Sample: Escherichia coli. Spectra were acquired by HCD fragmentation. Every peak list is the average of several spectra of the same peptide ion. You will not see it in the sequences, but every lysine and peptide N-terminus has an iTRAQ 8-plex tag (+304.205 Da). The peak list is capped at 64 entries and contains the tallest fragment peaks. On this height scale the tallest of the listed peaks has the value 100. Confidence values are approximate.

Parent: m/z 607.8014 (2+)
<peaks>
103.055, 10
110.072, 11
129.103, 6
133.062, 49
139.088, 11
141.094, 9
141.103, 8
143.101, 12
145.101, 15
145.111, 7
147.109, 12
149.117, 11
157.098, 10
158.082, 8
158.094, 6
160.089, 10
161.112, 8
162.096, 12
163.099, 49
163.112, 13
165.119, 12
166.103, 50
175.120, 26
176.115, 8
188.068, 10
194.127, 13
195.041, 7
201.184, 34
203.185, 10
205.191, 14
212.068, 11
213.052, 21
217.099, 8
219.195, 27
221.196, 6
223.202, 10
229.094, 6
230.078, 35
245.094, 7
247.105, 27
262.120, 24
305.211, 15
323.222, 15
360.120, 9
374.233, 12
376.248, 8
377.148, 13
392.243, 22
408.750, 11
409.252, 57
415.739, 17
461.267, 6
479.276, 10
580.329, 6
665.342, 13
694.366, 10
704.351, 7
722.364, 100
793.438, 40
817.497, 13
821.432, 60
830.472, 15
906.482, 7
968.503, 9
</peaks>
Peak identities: y1 = 133.062, y2-H2O = 229.094, y2-NH3 = 230.078, y2 = 247.105, intact tag = 305.211, y3-NH3 = 377.148, b1 = 392.243, b2-H2O = 461.267, b2 = 479.276, a3 = 580.329, b4 = 665.342, a5 = 694.366, b5-H2O = 704.351, b5 = 722.364, a6 = 793.438, b6 = 821.432, b7 = 968.503
Proposed peptide: SSEGGVFNN
Confidence: 99%
Close rivals: none close
Formula: C44[13C]7H79N14[15N]O19
Calculated mass: 1213.5882 Da
Explained intensity: 38%
Bonds covered: 7 of 8
Source protein: Superoxide dismutase [Fe] (sodB, P0AGD3)
Species: Escherichia coli
Residues the ladder does not order: E3-G4